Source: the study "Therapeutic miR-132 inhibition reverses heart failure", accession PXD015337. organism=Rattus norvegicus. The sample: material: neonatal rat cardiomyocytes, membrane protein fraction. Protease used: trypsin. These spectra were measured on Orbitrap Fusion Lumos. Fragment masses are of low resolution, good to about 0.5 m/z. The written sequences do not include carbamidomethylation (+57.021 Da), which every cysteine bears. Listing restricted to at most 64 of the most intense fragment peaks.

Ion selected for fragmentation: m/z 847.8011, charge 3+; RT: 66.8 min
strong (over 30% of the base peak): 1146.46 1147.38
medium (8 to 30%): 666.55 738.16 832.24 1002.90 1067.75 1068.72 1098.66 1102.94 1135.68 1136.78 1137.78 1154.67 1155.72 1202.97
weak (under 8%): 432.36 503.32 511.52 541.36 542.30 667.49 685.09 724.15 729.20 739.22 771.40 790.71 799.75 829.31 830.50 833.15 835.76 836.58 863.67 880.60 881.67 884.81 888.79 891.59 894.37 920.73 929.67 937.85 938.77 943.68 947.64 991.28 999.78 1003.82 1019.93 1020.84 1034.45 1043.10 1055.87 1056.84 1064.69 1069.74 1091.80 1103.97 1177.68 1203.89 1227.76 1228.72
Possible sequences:
  HLPEQESVTRIPVLAPTAVQAER, 90%
Elemental formula: C111H185N33O35 | Theoretical neutral mass: 2540.3711 Da | Error: +4.1 ppm | Share of listed intensity explained: 27% | Bond coverage: 5 of 22 | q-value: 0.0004 | Neutral mass: 2540.381 Da
Assignments: y21 2+ 1146.46; y11 1154.67; y22 2+ 1202.97; y11 isotope 1155.72; y4 503.32; b10 1177.68